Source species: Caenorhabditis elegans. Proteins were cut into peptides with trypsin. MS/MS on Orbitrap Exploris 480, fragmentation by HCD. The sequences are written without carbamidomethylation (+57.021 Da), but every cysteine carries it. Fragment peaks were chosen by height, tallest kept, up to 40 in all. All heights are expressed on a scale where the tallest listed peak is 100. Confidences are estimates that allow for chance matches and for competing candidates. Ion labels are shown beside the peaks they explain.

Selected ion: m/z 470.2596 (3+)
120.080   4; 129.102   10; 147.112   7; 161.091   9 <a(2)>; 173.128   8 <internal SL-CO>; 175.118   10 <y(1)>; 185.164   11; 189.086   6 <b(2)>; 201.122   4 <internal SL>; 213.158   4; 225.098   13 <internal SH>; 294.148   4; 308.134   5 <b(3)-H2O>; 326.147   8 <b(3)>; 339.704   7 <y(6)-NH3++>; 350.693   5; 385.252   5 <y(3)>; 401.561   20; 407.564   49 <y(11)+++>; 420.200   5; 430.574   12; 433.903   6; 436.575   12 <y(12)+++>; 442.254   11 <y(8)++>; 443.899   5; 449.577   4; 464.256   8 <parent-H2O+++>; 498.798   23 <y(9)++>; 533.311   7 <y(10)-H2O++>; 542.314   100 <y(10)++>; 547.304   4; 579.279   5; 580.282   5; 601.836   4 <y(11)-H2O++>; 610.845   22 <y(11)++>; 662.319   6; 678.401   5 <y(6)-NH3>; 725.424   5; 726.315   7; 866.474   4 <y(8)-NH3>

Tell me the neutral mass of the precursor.
The expression (m/z − 1.00728) × 3 evaluates to 1407.757 Da.

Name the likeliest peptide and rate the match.
- TSHSLSTPGRPIR 99%